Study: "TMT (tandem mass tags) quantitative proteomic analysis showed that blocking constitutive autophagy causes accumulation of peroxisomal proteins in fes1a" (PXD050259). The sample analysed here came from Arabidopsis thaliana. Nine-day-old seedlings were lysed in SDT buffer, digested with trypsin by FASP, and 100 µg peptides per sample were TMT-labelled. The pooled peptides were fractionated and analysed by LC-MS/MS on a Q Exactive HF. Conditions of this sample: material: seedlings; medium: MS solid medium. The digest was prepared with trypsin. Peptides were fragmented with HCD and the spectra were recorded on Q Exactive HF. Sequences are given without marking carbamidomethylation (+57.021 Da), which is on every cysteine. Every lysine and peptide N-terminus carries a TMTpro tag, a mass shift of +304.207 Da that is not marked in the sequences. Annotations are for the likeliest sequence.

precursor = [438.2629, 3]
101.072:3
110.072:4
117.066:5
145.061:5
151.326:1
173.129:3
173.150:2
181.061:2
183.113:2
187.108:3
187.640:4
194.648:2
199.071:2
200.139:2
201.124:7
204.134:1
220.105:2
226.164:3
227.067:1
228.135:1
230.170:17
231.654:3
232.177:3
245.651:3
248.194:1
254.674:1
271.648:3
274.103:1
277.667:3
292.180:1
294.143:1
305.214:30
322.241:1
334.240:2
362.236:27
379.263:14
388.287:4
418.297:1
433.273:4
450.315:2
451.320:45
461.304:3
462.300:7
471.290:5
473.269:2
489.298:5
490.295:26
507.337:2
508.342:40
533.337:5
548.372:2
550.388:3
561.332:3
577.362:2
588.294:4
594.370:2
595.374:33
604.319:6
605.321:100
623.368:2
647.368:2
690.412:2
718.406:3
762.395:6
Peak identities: 101.072 (Imm-Q), 117.066 (internal-SG-CO), 145.061 (internal-SG), 173.129 (internal-LS-CO), 183.113 (internal-LS-H2O), 201.124 (internal-LS), 226.164 (y1(2+)), 254.674 (y2(2+)), 305.214 (cleaved tag), 334.240 (a1), 362.236 (b1), 451.320 (y1), 462.300 (a2), 473.269 (b2-NH3), 490.295 (b2), 508.342 (y2), 577.362 (y3-H2O), 588.294 (b3-NH3), 595.374 (y3), 605.321 (b3), 690.412 (a4), 718.406 (b4)
Matches: {"GQDLSGK": 0.99}
PTMs: only the fixed ones
Molecular formula: C44[13C]14H99N11[15N]4O18
Calculated monoisotopic mass: 1311.7644 Da
Explained intensity: 72%
Backbone bonds with an ion: 6 of 6
Measured neutral mass: 1311.767 Da
Residues the ladder does not order: none